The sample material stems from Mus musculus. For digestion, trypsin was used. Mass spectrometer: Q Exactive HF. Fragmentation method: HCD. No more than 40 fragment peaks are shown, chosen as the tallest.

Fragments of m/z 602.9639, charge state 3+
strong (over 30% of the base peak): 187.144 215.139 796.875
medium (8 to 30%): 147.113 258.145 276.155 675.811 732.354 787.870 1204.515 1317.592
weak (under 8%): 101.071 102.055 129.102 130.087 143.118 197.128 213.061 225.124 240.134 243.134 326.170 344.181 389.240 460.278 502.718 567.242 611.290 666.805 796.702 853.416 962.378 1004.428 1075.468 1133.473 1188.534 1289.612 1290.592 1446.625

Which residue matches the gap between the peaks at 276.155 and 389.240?
The gap amounts to 113.085; the matching residue is leucine or isoleucine (L/I) at residue mass 113.084.

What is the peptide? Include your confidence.
1. TLEIEACRGMNEALEK	99%

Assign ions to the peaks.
[(102.055, "Imm-E"), (129.102, "y1-H2O"), (130.087, "y1-NH3"), (147.113, "y1"), (187.144, "a2"), (197.128, "b2-H2O"), (215.139, "b2"), (225.124, "internal LE-H2O"), (243.134, "internal LE"), (258.145, "y2-H2O"), (276.155, "y2"), (326.170, "b3-H2O"), (344.181, "b3"), (389.240, "y3"), (460.278, "y4"), (611.290, "y11++"), (666.805, "y12-H2O++"), (675.811, "y12++"), (732.354, "y13++"), (787.870, "y14-H2O++"), (796.875, "y14++"), (853.416, "y15++")]

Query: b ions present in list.
b2 and b3.

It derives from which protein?
Neurofilament light polypeptide (Nefl, P08551), residues 317 to 332.